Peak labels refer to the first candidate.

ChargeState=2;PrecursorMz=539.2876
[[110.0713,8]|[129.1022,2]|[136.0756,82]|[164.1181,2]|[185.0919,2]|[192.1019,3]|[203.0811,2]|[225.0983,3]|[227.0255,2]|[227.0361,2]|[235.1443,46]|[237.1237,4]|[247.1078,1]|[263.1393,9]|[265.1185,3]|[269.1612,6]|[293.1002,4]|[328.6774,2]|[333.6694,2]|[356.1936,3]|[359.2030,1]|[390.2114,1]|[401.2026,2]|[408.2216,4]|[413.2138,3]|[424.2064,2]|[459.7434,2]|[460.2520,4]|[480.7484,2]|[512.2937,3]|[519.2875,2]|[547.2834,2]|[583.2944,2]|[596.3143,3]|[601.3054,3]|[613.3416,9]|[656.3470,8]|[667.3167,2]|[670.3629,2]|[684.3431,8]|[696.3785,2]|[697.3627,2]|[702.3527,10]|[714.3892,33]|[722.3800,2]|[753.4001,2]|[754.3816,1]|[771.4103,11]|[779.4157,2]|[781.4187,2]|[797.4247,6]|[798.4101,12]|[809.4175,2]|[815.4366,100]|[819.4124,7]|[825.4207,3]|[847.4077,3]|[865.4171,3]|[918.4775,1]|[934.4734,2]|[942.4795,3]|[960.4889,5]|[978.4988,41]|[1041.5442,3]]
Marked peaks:
ion	m/z
y2+	269.16
y3+	356.19
y4+	512.29
y5+	613.34
y6+	714.39
y7+	815.44
y7++	408.22
y8+	978.50
b2+	263.14
b6+	722.38
b7+	809.42
y5-NH3+	596.31
y6-H2O+	696.38
y6-NH3+	697.36
y7-H2O+	797.42
y7-NH3+	798.41
y8-H2O+	960.49
y8-H2O++	480.75
a2+	235.14
a7+	781.42
SH internal	225.10
YT-CO internal	237.12
YT-H2O internal	247.11
YT internal	265.12
TTR internal	359.20
TTTR internal	460.25
imm H	110.07
imm Y	136.08
Peptide call: VYTTTRSHL 0.99
Modifications: none | Molecular formula: C47H76N14O15 | Calculated mass: 1076.5615 Da | Intensity explained: 78% | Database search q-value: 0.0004 | Protein match: Lipid scramblase CLPTM1L (CLPTM1L, Q96KA5) | Neutral mass: 1076.561 Da | Order not fixed by the main ion series: H8-L9

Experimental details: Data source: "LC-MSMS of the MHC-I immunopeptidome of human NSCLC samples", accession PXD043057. The sample under study is from Homo sapiens. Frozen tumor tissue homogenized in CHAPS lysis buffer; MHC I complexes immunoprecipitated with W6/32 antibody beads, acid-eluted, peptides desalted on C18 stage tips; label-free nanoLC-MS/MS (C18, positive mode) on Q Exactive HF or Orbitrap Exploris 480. Sample conditions: material: lung tumor tissue; clinical group: non-small cell lung carcinoma; extract: MHC class I immunoprecipitation (W6/32), eluted peptides. Note that the peptides were measured with no protease digestion.